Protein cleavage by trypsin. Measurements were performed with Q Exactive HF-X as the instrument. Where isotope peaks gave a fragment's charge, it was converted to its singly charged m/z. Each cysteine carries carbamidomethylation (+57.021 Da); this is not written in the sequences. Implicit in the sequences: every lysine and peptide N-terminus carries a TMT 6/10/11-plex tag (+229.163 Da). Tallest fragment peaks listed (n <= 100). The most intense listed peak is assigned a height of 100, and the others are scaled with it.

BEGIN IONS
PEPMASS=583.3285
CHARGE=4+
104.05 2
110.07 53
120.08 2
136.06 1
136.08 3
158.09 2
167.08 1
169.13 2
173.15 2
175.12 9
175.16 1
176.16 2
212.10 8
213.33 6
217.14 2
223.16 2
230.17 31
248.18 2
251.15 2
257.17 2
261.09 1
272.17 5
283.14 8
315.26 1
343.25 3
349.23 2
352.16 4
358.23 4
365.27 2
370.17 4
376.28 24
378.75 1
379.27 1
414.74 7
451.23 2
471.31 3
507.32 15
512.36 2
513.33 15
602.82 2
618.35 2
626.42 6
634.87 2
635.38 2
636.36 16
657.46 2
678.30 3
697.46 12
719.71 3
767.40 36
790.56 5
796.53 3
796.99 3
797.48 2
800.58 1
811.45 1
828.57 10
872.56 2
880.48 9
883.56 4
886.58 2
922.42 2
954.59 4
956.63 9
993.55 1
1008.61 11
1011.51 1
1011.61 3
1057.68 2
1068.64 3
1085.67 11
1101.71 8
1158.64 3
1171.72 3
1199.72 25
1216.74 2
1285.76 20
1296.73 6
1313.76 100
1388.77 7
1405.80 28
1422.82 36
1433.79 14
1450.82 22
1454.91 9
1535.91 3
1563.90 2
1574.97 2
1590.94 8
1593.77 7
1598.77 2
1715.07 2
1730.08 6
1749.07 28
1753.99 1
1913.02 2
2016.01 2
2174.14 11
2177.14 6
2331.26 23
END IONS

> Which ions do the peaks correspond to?
376.28 y1; 507.32 y2; 636.36 y3; 767.40 y4; 880.48 y5; 358.23 b1; 471.31 b2; 828.57 b3; 956.63 b4; 1085.67 b5; 1199.72 b6; 1313.76 b7; 1450.82 b8; 1563.90 b9; 618.35 y3-H2O; 1296.73 b7-NH3; 1433.79 b8-NH3; 800.58 a3; 1057.68 a5; 1171.72 a6; 1285.76 a7; 1422.82 a8; 1535.91 a9; 223.16 internal-HL-CO; 251.15 internal-HL; 261.09 internal-ME; 104.05 M immonium; 110.07 H immonium; 230.17 intact tag

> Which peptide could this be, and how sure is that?
QLKQENNHLMEMK
Certainty: 0.99

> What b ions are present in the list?
b1, b2, b3, b4, b5, b6, b7, b8 and b9.

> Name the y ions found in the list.
y1, y2, y3, y4 and y5.

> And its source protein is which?
Rho-associated protein kinase 2 (ROCK2, O75116), residues 826 to 838.